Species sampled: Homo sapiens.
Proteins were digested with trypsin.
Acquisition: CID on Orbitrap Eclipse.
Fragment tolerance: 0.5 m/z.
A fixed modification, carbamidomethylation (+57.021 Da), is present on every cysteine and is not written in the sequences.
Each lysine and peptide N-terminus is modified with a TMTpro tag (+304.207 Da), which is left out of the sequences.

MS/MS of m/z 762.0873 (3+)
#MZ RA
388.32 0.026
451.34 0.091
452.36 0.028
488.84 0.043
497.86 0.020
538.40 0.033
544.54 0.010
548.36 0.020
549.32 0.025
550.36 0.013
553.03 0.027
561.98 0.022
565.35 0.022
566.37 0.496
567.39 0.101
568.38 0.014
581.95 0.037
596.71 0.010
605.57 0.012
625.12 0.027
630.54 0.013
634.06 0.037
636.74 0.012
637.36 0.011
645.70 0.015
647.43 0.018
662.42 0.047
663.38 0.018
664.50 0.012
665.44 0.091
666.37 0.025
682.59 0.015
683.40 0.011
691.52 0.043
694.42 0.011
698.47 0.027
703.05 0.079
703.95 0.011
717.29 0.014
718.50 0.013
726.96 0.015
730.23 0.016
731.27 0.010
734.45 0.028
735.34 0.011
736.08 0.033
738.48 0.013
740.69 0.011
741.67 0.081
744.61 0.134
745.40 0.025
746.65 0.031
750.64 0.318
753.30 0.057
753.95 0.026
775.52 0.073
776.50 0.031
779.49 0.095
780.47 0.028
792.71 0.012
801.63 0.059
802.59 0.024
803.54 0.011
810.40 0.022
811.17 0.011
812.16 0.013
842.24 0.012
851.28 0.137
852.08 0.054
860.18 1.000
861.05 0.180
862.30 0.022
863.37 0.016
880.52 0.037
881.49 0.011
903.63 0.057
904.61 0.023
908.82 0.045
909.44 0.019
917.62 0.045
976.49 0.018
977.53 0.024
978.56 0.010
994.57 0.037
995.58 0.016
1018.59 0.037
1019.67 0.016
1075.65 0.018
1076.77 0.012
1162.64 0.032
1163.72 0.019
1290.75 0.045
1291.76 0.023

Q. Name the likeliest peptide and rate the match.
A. MILIQDGSQNTNVDK
Estimated probability: 99%
Competing matches: -

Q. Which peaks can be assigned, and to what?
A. 451.34 y1; 452.36 y1 isotope; 497.86 y6^2; 538.40 b7^2; 561.98 y7^2; 566.37 y2; 567.39 y2 isotope; 581.95 b8^2; 634.06 y9^2; 662.42 b3; 663.38 b3 isotope; 665.44 y3; 666.37 y3 isotope; 691.52 y10^2; 703.05 b10^2; 744.61 b11-H2O^2; 775.52 b4; 776.50 b4 isotope; 779.49 y4; 780.47 y4 isotope; 810.40 b12^2; 851.28 b13-H2O^2; 860.18 b13^2; 880.52 y5; 881.49 y5 isotope; 903.63 b5; 904.61 b5 isotope; 917.62 b14^2; 977.53 y6-NH3; 978.56 y6-NH3 isotope; 994.57 y6; 995.58 y6 isotope; 1018.59 b6; 1019.67 b6 isotope; 1162.64 b8; 1163.72 b8 isotope; 1290.75 b9; 1291.76 b9 isotope